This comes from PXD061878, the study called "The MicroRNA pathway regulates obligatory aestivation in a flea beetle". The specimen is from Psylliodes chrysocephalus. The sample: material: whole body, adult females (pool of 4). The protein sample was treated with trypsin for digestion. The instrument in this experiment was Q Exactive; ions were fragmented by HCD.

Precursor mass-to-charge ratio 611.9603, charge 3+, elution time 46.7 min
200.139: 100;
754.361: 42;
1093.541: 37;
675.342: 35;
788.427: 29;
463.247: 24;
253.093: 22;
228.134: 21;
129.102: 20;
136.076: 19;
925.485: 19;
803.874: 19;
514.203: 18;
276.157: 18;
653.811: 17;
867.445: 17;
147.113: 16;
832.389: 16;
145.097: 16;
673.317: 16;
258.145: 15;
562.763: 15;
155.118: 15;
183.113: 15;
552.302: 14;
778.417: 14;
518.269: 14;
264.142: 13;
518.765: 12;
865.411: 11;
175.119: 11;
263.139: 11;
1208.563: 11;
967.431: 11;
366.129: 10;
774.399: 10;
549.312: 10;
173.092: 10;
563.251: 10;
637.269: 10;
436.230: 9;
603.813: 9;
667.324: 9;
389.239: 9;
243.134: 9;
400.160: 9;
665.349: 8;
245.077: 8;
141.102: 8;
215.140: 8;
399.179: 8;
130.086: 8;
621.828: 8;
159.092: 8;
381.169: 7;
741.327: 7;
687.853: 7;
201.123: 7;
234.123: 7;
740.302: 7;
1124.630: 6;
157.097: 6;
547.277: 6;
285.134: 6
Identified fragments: a2 at 200.139 | y6 at 754.361 | y9 at 1093.541 | HD internal at 253.093 | b2 at 228.134 | y1-18 at 129.102 | Imm-Y at 136.076 | y13^2+ at 803.874 | NFHD internal at 514.203 | y2 at 276.157 | y7 at 867.445 | y1 at 147.113 | y11^2+ at 673.317 | y2-18 at 258.145 | IS-18 internal at 183.113 | y4 at 552.302 | y10 at 1208.563 | b8 at 967.431 | SDY internal at 366.129 | y5 at 667.324 | y3 at 389.239 | EI internal at 243.134 | FHD internal at 400.160 | EI-28 internal at 215.140 | NFH internal at 399.179 | y1-17 at 130.086 | b6 at 741.327 | IS internal at 201.123 | y9^2+ at 547.277 | FH internal at 285.134
Sequences that fit:
* NINFHDPEISDYIEK: 99%
Modifications: none; Elemental formula: C82H120N20O28; Calculated mass: 1832.8581 Da; Matched intensity: 56%; Backbone bonds with an ion: 11 of 14; Protein: Ferritin (PSYICH_LOCUS2826, A0A9P0CJ53)